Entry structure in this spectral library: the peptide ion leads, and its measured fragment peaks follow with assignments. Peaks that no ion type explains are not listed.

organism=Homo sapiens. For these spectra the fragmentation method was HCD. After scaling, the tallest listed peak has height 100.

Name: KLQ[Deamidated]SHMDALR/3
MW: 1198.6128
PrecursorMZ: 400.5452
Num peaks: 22
110.071 38 Imm-H
175.118 32 y1
197.103 7 SH-CO internal
215.137 10 LQ[Deamidated]-CO internal
224.175 6 b2-H2O
225.098 20 SH internal
243.133 9 LQ[Deamidated] internal
271.176 5 y2-NH3
289.649 8 b5-NH3^2
359.239 63 y3
371.686 34 y6^2
394.870 48 prec-NH3^3
415.201 34 y7^2
441.237 5 b4-NH3
470.715 52 y8-H2O^2
474.265 78 y4
479.723 19 y8^2
536.265 65 y9^2
595.315 9 b5
605.306 100 y5
742.366 11 y6
829.395 22 y7
Estimated confidence: 99%

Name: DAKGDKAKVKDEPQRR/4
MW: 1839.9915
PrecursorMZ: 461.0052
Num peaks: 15
159.076 35 a2
278.671 56 y4^2
343.190 93 y5^2
432.245 43 y15^4
432.499 67 y15^4 M+1
432.750 54 y15^4 M+2
452.266 42 y11^3
456.749 93 prec-NH3^4
456.997 21 prec-NH3^4 M+1
464.749 39 y7^2
509.617 100 y13^3
514.284 55 y8^2
552.316 87 y14^3
578.341 27 y9^2
613.846 47 y10^2
Estimated confidence: 99%

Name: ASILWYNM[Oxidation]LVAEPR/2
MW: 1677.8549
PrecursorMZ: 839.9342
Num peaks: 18
159.091 3 Imm-W
175.119 19 y1
254.149 50 b3-H2O
272.172 100 y2
357.249 6 a4
385.244 15 b4
401.216 28 y3
472.251 54 y4
553.314 7 b5-H2O
571.322 34 b5
684.408 6 y6
831.441 12 y7
881.488 6 y8-CH4SO
945.479 21 y8
1044.549 13 y9-CH4SO
1108.546 49 b9
1230.621 13 y10-CH4SO
1294.618 31 y10
Estimated confidence: 99%

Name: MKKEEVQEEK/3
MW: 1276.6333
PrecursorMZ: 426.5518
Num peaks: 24
129.102 100 y1-H2O
130.086 24 y1-NH3
147.113 32 y1
257.196 6 KK internal
258.144 41 y2-H2O
276.155 36 y2
373.192 6 b6^2
387.186 38 y3-H2O
405.198 9 y3
420.875 7 prec-NH3^3
501.239 8 y8-NH3^2
501.751 8 b8^2
509.756 25 y8^2
515.246 12 y4-H2O
516.228 52 y4-NH3
533.253 42 y4
565.294 11 y9-NH3^2
573.803 67 y9^2
632.325 26 y5
743.367 8 y6-H2O
761.355 7 y6
872.410 6 y7-H2O
890.413 21 y7
1018.501 13 y8
Estimated confidence: 99%